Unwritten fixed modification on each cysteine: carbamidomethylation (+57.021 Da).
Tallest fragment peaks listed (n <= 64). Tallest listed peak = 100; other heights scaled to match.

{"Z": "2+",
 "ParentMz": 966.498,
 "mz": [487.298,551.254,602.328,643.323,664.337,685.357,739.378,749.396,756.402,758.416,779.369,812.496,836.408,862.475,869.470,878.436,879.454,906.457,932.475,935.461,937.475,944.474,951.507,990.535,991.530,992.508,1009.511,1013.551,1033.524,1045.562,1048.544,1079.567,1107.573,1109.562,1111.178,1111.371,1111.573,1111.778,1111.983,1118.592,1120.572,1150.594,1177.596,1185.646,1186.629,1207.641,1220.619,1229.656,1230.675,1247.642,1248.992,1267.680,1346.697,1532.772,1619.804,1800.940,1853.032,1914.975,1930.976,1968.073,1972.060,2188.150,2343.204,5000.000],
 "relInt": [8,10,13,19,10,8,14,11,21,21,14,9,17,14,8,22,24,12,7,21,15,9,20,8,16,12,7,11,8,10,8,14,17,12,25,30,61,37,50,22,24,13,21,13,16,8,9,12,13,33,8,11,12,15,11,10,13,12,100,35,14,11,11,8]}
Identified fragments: y4 at 487.298 | y5 at 602.328 | y6 at 749.396 | y7 at 862.475 | y8 at 990.535 | y9 at 1118.592 | y10 at 1247.642 | y11 at 1346.697 | y13 at 1532.772 | y14 at 1619.804 | b8 at 685.357
Proposed peptides:
- AAGLSGEVEQQLFDALQR | probable, 90%
Modified residues: none; Formula: C83H134N24O29; Share of listed intensity explained: 14%; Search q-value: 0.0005; Organism: Pseudomonas aeruginosa

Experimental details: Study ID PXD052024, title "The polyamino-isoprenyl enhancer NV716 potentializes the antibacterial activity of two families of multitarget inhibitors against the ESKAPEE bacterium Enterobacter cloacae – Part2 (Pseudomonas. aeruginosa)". Taxonomy: Pseudomonas aeruginosa BWHPSA046. Experimental condition: strain: PAO1; material: total cell lysate; extract: streptavidin enrichment of desthiobiotin-clicked proteins. Proteolytic enzyme: trypsin. The mass spectrometer was Q Exactive Plus. Fragment peaks have been charge-reduced to 1+ wherever their charge could be determined.